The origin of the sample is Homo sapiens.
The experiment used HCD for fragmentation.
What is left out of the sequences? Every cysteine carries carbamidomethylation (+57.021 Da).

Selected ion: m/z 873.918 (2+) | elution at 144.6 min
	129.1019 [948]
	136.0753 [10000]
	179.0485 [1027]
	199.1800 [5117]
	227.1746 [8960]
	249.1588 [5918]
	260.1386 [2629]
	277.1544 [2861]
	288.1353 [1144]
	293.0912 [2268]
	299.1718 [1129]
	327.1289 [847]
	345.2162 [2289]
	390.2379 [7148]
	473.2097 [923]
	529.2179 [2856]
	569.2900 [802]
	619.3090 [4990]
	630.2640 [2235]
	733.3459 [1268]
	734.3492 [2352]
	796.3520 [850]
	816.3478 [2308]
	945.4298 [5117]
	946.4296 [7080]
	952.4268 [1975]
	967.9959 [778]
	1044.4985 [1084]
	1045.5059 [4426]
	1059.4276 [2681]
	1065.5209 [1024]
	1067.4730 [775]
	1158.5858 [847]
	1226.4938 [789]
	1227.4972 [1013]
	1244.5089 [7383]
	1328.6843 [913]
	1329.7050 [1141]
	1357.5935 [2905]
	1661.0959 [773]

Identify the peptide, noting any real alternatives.
LLYIGQNEWTHVNC [99%]

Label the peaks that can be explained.
immonium Y 136.0753
y1 179.0485
a2 199.1800
b2 227.1746
internal LY-CO 249.1588
internal WT-CO 260.1386
internal LY 277.1544
internal WT 288.1353
y2 293.0912
internal IGQ 299.1718
b3 390.2379
y4 529.2179
y5 630.2640
y6 816.3478
y8 1059.4276
y10-H2O 1226.4938
y10-H2O isotope 1227.4972
y10 1244.5089
y11 1357.5935